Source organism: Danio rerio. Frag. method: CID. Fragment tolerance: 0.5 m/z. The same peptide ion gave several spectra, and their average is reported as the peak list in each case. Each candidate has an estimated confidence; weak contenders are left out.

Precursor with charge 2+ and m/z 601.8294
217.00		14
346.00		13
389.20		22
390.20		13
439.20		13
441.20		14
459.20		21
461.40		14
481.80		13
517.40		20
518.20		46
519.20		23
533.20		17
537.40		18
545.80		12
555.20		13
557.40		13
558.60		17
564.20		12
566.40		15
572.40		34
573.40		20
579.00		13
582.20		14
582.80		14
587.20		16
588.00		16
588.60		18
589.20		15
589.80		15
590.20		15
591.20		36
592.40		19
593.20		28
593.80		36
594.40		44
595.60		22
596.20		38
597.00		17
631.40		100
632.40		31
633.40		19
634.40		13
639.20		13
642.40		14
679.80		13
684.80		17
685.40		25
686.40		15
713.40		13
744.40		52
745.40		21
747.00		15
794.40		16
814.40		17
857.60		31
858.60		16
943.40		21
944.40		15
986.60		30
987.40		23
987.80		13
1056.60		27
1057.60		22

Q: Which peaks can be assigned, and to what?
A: [(389.20, "y3"), (518.20, "y4"), (631.40, "y5"), (744.40, "y6"), (857.60, "y7"), (986.60, "y8"), (217.00, "b2"), (346.00, "b3"), (459.20, "b4"), (572.40, "b5"), (685.40, "b6"), (814.40, "b7"), (943.40, "b8"), (1056.60, "b9"), (441.20, "b4-H2O"), (593.80, "precursor-NH3++"), (632.40, "y5 isotope"), (745.40, "y6 isotope"), (858.60, "y7 isotope"), (944.40, "b8 isotope"), (987.40, "y8 isotope"), (1057.60, "b9 isotope")]

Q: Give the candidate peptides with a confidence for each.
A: SEELIIEEIK
Confidence: 0.99

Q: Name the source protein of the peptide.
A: Cytochrome P450 2K6 (cyp2k6, F1Q8C3), residues 154 to 163.

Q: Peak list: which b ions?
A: b2, b3, b4, b5, b6, b7, b8 and b9.

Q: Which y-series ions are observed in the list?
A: y3, y4, y5, y6, y7 and y8.

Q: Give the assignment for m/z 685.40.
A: m/z 685.40, ion b6, the first 6 residues (SEELII), charge 1+.